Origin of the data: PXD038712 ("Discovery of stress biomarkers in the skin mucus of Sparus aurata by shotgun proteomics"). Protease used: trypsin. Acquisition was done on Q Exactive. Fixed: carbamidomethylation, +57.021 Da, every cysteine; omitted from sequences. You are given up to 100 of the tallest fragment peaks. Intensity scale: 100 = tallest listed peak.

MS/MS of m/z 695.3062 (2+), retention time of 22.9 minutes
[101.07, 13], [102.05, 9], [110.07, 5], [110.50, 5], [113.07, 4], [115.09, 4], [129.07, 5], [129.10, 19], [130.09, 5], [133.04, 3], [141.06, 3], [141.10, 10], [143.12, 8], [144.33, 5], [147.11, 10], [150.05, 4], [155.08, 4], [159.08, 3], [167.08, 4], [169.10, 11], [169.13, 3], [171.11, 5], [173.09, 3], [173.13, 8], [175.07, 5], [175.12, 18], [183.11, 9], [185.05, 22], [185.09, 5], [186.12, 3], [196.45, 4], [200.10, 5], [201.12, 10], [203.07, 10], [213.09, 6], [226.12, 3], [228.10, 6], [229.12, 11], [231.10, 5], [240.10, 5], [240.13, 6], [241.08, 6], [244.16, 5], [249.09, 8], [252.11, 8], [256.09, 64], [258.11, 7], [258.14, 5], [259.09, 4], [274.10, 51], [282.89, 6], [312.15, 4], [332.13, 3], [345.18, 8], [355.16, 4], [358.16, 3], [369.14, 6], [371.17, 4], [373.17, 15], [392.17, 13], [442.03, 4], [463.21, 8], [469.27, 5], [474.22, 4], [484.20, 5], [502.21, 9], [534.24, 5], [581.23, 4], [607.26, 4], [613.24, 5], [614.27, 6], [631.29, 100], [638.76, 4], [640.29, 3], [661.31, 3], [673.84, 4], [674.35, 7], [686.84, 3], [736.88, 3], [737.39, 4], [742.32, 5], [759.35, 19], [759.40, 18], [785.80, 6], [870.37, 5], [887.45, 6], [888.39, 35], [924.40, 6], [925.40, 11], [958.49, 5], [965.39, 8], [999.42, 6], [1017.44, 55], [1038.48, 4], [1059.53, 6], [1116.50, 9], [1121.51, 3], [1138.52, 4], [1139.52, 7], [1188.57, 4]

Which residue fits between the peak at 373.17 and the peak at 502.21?
The spacing of 129.04 matches glutamate (E), whose residue mass is 129.04.

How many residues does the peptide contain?
Its length is 13 residues.

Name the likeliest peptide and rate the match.
- DSAVEEQPAAGCR (prob. 0.99)

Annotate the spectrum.
175.12: y1
392.17: y3
463.21: y4
534.24: y5
631.29: y6
759.35: y7
888.39: y8
1017.44: y9
1116.50: y10
203.07: b2
274.10: b3
373.17: b4
502.21: b5
614.27: y6-NH3
742.32: y7-NH3
999.42: y9-H2O
185.05: b2-H2O
256.09: b3-H2O
355.16: b4-H2O
484.20: b5-H2O
613.24: b6-H2O
175.07: a2
345.18: a4
474.22: a5
129.07: internal AG
141.06: internal SA-H2O
141.10: internal PA-CO
143.12: internal AV-CO
159.08: internal SA
169.10: internal PA
171.11: internal AV
200.10: internal AAG
201.12: internal VE-CO
226.12: internal QP
229.12: internal VE
231.10: internal EE-CO
240.10: internal EQ-H2O
240.13: internal PAA
241.08: internal EE-H2O
258.11: internal EQ
258.14: internal SAV
259.09: internal EE
358.16: internal VEE
101.07: imm Q
102.05: imm E
133.04: imm C(cam)

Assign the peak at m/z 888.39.
Ion: y8. m/z: 888.39. Corresponds to the last 8 residues (EQPAAGCR), charge 1+.

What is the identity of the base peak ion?
m/z 631.29 is identified as y6, representing the last 6 residues (PAAGCR), charge 1+.